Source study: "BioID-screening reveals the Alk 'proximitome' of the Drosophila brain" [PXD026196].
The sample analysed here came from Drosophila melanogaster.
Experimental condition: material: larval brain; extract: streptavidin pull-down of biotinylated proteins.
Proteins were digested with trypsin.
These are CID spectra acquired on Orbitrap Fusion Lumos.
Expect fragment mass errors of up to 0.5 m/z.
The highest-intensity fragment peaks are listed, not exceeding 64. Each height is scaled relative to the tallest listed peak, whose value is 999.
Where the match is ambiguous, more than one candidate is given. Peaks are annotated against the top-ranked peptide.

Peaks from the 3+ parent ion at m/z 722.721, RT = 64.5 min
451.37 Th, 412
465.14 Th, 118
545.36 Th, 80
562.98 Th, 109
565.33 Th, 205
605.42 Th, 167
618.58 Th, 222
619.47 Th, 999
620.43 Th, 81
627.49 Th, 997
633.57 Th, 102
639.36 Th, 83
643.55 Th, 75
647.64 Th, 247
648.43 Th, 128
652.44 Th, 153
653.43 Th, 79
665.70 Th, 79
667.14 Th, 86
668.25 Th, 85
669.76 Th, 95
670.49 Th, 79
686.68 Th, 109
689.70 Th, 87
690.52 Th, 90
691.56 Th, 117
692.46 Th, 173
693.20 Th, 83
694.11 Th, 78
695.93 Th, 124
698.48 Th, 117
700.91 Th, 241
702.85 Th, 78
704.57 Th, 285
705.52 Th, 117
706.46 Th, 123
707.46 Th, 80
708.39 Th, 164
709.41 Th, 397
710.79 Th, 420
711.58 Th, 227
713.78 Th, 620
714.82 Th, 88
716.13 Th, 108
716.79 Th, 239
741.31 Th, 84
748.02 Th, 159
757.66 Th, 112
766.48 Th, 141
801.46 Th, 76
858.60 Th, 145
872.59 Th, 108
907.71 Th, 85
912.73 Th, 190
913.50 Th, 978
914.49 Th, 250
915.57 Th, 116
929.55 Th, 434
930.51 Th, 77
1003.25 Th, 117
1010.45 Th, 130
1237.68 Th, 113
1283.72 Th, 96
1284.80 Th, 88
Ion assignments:
y1 451.37
y2 565.33
y3 652.44
y4 709.41
y5 872.59
y6 929.55
y9^2+ 627.49
y10^2+ 700.91
y11^2+ 757.66
b3 653.43
b4 766.48
b5 913.50
b7^2+ 562.98
b8 1237.68
b8^2+ 619.47
b12^2+ 801.46
b13^2+ 858.60
precursor-H2O^3+ 716.79
b5 13C 914.49
y6 13C 930.51
Best candidate: (+304.21)-GQYLM(+15.99)PNIGYGSNK(+304.21)
Confidence in the match: 99%
Modifications: a TMTpro tag on the N-terminus, oxidation on M5 and a TMTpro tag on K14
Calculated monoisotopic mass: 2165.1436 Da
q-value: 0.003
Order not shown by the fragments: G1-Y3, P6-N7